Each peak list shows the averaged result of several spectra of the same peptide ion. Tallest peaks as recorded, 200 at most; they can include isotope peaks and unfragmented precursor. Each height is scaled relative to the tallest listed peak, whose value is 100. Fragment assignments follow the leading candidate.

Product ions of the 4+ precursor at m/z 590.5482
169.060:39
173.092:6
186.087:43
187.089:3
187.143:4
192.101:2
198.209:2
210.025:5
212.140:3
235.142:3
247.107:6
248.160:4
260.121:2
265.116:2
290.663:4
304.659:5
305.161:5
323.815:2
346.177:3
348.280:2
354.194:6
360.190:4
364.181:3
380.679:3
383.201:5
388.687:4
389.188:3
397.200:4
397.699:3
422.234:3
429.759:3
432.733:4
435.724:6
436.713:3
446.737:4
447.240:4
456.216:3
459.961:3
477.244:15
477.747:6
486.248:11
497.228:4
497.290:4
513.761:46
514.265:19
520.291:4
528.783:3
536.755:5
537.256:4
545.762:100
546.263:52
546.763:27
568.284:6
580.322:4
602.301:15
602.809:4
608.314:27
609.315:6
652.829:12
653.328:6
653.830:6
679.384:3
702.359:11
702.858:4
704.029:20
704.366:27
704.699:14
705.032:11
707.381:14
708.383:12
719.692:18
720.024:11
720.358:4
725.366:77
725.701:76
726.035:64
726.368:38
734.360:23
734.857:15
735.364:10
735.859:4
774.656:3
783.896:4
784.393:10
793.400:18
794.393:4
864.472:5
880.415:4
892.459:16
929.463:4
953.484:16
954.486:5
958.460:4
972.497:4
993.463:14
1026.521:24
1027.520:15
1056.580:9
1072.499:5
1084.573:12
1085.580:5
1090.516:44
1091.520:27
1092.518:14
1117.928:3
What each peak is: y9²⁺ = 545.762 | y18³⁺ = 725.366 | y18³⁺ iso1 = 725.701 | y18³⁺ iso2 = 726.035 | y9²⁺ iso1 = 546.263 | y9-CH4SO²⁺ = 513.761 | y9 = 1090.516 | b2 = 186.087 | b2-NH3 = 169.060 | y18³⁺ iso3 = 726.368 | int PREPQ = 608.314 | y9²⁺ iso2 = 546.763 | y9 iso1 = 1091.520 | y9-CH4SO = 1026.521 | y12²⁺ = 734.360 | y9-CH4SO²⁺ iso1 = 514.265 | b7 = 793.400 | b8 = 892.459 | y10²⁺ = 602.301 | y12²⁺ iso1 = 734.857 | y9-CH4SO iso1 = 1027.520 | y9 iso2 = 1092.518 | int PREPQV = 707.381 | y8 = 993.463 | y11²⁺ = 652.829 | int PREPQV iso1 = 708.383 | y12-CH4SO²⁺ = 702.359 | y12²⁺ iso2 = 735.364 | b5 = 568.284 | int YT-H2O = 247.107 | y11²⁺ iso2 = 653.830 | int PREPQ iso1 = 609.315 | y11²⁺ iso1 = 653.328 | a8 = 864.472 | y9-H2O = 1072.499 | y9-H2O²⁺ = 536.755 | int PRE = 383.201 | y10²⁺ iso1 = 602.809 | y12²⁺ iso3 = 735.859 | y8²⁺ = 497.228 | y13²⁺ = 783.896 | b7 iso1 = 794.393 | y8-CH4SO = 929.463 | y2 = 248.160 | b7²⁺ = 397.200 | y12-CH4SO²⁺ iso1 = 702.858 | b7-NH3²⁺ = 388.687 | y9-H2O²⁺ iso1 = 537.256 | b8²⁺ = 446.737 | b8²⁺ iso1 = 447.240 | b7²⁺ iso1 = 397.699 | b7-NH3²⁺ iso1 = 389.188 | b2 iso1 = 187.089 | y9³⁺ = 364.181 | int YT = 265.116
Leading candidate: GQPREPQVYTLPPSREEM[Oxidation]TK, probability 90%
PTMs: oxidation on M18
Calculated mass: 2358.1638 Da
Matched intensity: 76%
Bonds covered: 9 of 19
Order not shown by the fragments: G1-Q2, P3-E5, P6-Q7, P13-M18, T19-K20

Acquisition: The data were collected using HCD fragmentation.